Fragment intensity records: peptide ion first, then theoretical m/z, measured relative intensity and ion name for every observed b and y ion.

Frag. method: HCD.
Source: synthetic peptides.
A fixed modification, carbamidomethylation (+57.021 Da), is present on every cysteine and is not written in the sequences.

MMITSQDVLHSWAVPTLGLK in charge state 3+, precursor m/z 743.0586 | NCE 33
147.113	584	y1
260.197	168	y2
263.088	749	b2
317.218	188	y3
376.172	65	b3
430.302	196	y4
531.350	76	y5
604.843	99	y11^2+
628.403	999	y6
727.471	110	y7
768.433	82	y14^2+
798.508	190	y8
875.978	172	y16^2+
906.406	288	b8
926.502	359	y17^2+
983.044	225	y18^2+
1048.564	100	y19^2+
1071.620	348	y10
1208.679	242	y11
1321.763	105	y12

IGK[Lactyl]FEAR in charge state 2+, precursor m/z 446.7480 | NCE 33
171.113	49	b2
175.119	98	y1
246.156	212	y2
361.695	54	y5^2+
371.229	85	b3
375.199	96	y3
390.206	6	y6^2+
522.267	381	y4
722.383	196	y5
779.405	999	y6

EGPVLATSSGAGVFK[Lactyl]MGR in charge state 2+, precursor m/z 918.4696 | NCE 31
175.119	241	y1
187.071	166	b2
232.140	201	y2
284.124	272	b3
363.181	265	y3
383.193	244	b4
496.277	267	b5
541.277	4	y10^2+
563.297	255	y4
567.314	201	b6
635.316	34	y12^2+
668.361	75	b7
710.365	267	y5
737.383	34	b15^2+
755.393	10	b8
809.434	68	y6
825.438	44	y16^2+
853.948	5	y17^2+
866.455	324	y7
937.492	90	y8
994.514	403	y9
1081.546	454	y10
1126.574	10	b13
1168.578	699	y11
1269.626	872	y12
1273.642	2	b14
1340.663	999	y13
1453.747	471	y14
1552.815	23	y15

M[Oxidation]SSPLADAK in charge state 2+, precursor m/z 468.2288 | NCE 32
147.113	474	y1
218.150	999	y2
235.075	664	b2
307.679	433	y6^2+
322.107	172	b3
333.177	263	y3
351.195	37	y7^2+
394.711	14	y8^2+
404.214	734	y4
419.159	15	b4
517.298	124	y5
532.244	39	b5
614.351	850	y6
701.383	361	y7
718.308	15	b7
788.415	259	y8

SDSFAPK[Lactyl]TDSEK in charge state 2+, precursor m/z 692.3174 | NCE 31
147.113	51	y1
203.066	205	b2
276.155	24	y2
290.098	209	b3
363.187	43	y3
390.193	7	y6^2+
437.167	32	b4
438.719	276	y7^2+
474.238	75	y8^2+
478.214	51	y4
508.204	68	b5
547.772	4	y9^2+
579.262	132	y5
591.288	1	y10^2+
605.257	4	b6
648.801	1	y11^2+
779.378	54	y6
876.431	999	y7
906.420	1	b8
947.468	322	y8
1094.536	50	y9
1108.479	1	b10
1181.568	39	y10
1296.595	2	y11

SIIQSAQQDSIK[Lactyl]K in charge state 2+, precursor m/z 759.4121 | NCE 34
147.113	589	y1
201.123	999	b2
314.207	256	b3
347.229	793	y2
442.266	92	b4
460.313	135	y3
547.345	168	y4
662.372	103	y5
989.526	102	y8
1076.558	243	y9
1171.595	123	b11

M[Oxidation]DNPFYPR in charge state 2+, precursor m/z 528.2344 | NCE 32
175.119	195	y1
263.070	402	b2
272.172	450	y2
291.655	2	y4^2+
340.182	201	y5^2+
377.113	159	b3
397.203	19	y6^2+
435.235	273	y3
474.165	30	b4
582.303	176	y4
621.234	13	b5
679.356	999	y5
784.297	7	b6
793.399	217	y6
908.426	79	y7

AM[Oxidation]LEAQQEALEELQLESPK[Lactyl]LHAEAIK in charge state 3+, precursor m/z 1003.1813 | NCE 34
147.113	320	y1
219.080	999	b2
260.197	85	y2
331.234	113	y3
332.164	329	b3
460.277	87	y4
461.206	328	b4
531.314	187	y5
532.244	135	b5
539.816	104	y9^2+
583.332	226	y10^2+
668.373	371	y6
781.457	274	y7
988.440	233	b9
1078.625	767	y9
1165.658	768	y10
1230.567	114	b11
1294.700	576	y11
1407.784	484	y12
1535.843	214	y13
1648.927	165	y14
1907.012	142	y16

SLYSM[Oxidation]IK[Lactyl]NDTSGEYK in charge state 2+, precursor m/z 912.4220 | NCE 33
147.113	272	y1
201.123	583	b2
310.176	510	y2
364.187	175	b3
439.219	62	y3
451.219	93	b4
496.240	258	y4
583.272	272	y5
598.254	68	b5
684.320	454	y6
693.316	82	b12^2+
711.338	52	b6
799.347	267	y7
812.364	38	y13^2+
913.390	440	y8
1113.506	999	y9
1226.590	610	y10
1373.625	103	y11
1460.657	211	y12
1623.721	47	y13

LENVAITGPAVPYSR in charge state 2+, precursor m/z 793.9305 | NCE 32
175.119	864	y1
243.134	390	b2
357.177	801	b3
456.245	240	b4
522.267	604	y4
527.282	154	b5
621.336	216	y5
640.366	120	b6
692.373	17	y6
737.388	55	y14^2+
789.425	331	y7
798.436	68	b8
846.447	478	y8
895.488	62	b9
947.495	863	y9
966.525	74	b10
1060.579	493	y10
1131.616	391	y11
1230.684	28	y12
1325.710	10	b13
1344.727	999	y13

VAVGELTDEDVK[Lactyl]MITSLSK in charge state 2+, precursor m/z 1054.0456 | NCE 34
147.113	677	y1
171.113	999	b2
234.145	573	y2
270.181	160	b3
347.229	241	y3
434.261	296	y4
456.245	298	b5
535.309	838	y5
648.393	423	y6
779.433	466	y7
979.549	663	y8
1078.618	245	y9
1193.645	470	y10
1322.687	308	y11
1437.714	692	y12
1538.762	783	y13
1651.846	282	y14

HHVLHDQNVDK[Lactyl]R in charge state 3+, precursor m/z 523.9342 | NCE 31
175.119	251	y1
244.142	85	b4^2+
275.125	343	b2
312.672	60	b5^2+
352.190	15	y5^2+
370.185	198	b6^2+
374.194	122	b3
375.235	999	y2
434.215	89	b7^2+
473.733	19	y7^2+
487.278	205	b4
490.262	375	y3
491.236	509	b8^2+
540.770	48	b9^2+
542.263	463	y8^2+
589.330	128	y4
598.284	179	b10^2+
598.805	148	y9^2+
624.336	75	b5
648.339	379	y10^2+
703.373	327	y5
716.868	486	y11^2+
739.363	21	b6
831.432	203	y6
946.459	225	y7
1083.518	85	y8
1196.602	71	y9

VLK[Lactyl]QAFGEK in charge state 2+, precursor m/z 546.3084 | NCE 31
147.113	372	y1
213.160	329	b2
276.155	43	y2
333.177	170	y3
413.276	236	b3
440.232	235	y7^2+
480.245	295	y4
496.774	87	y8^2+
551.282	405	y5
612.372	14	b5
679.341	700	y6
879.457	999	y7
945.504	4	b8
992.541	191	y8

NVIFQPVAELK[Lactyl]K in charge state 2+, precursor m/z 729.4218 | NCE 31
147.113	110	y1
214.119	999	b2
327.203	424	b3
347.229	174	y2
428.761	37	y7^2+
460.313	121	y3
474.271	85	b4
492.790	4	y8^2+
589.356	81	y4
602.330	14	b5
622.866	5	y10^2+
660.393	146	y5
672.400	3	y11^2+
759.461	23	y6
856.514	733	y7
869.488	6	b8
984.572	69	y8
998.531	7	b9
1111.615	6	b10
1131.641	276	y9
1244.725	100	y10